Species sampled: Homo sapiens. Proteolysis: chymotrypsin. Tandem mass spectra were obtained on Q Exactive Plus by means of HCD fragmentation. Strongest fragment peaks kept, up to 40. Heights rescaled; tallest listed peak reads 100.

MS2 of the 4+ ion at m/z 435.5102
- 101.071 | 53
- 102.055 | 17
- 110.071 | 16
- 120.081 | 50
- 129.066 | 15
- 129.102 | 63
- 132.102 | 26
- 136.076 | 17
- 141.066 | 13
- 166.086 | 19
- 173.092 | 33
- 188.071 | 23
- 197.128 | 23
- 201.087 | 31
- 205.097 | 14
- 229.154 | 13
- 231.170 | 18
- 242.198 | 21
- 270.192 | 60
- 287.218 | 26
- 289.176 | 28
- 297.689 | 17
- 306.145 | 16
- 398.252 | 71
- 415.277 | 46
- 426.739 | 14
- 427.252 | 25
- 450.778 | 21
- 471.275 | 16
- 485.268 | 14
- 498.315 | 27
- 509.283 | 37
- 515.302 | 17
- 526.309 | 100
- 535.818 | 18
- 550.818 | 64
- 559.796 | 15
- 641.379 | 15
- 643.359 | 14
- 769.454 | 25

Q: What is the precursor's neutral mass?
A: 1738.012 Da; that is (m/z − 1.00728) times 4.

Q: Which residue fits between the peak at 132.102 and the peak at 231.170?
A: It works out to 99.068, which fits valine (V) (residue mass 99.068).

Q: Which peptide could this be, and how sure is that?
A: RIQQIAEGEKVKQVL (0.99)

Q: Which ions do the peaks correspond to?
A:
mz,ion
101.071,imm(Q)
102.055,imm(E)
132.102,y_1+
231.170,y_2+
242.198,a_2+
270.192,b_2+
398.252,b_3+
450.778,y_8++
498.315,a_4+
509.283,b_4-NH3+
515.302,y_9++
526.309,b_4+
550.818,y_10++

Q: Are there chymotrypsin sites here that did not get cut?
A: It has none.

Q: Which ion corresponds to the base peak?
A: You are looking at b_4+ at m/z 526.309, which corresponds to the first 4 residues (RIQQ), charge 1+.